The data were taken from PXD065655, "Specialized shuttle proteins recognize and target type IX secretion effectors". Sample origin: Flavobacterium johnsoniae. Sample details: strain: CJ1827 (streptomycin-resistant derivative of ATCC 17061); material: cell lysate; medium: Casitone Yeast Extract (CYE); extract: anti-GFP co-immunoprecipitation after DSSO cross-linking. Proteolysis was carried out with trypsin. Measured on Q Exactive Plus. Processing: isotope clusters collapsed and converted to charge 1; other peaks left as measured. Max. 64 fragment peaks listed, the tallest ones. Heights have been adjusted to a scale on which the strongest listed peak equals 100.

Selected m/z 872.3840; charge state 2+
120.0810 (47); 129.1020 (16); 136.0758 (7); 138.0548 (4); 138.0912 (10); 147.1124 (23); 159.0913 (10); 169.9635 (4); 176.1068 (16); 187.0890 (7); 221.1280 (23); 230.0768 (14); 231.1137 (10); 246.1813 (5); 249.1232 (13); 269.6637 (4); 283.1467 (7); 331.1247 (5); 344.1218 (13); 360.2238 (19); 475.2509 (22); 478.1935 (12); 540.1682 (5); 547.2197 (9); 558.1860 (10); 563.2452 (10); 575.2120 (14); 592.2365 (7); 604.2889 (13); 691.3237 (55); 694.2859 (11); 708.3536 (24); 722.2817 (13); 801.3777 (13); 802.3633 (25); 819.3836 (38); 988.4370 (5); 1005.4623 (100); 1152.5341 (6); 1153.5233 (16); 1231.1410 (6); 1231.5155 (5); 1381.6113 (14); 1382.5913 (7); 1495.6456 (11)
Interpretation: FTNDNFWQSEDNVK
ID confidence: confident
Chemical formula: C77H106N20O27; Calculated mass: 1742.7536 Da; Error: -0.1 ppm; Bonds covered: 12 of 13; Species: Flavobacterium johnsoniae; Measured neutral mass: 1742.753 Da; Stretches of unproven order: F1-T2
Marked peaks: [(120.0810, "F immonium"), (129.1020, "y1-H2O"), (147.1124, "y1"), (159.0913, "W immonium"), (221.1280, "a2"), (230.0768, "int ND"), (231.1137, "b2-H2O"), (246.1813, "y2"), (249.1232, "b2"), (331.1247, "int TND"), (344.1218, "int NDN"), (360.2238, "y3"), (475.2509, "y4"), (478.1935, "b4"), (575.2120, "b5-NH3"), (592.2365, "b5"), (604.2889, "y5"), (691.3237, "y6"), (722.2817, "b6-NH3"), (801.3777, "y7-H2O"), (802.3633, "y7-NH3"), (819.3836, "y7"), (988.4370, "y8-NH3"), (1005.4623, "y8"), (1152.5341, "y9"), (1381.6113, "y11"), (1495.6456, "y12")]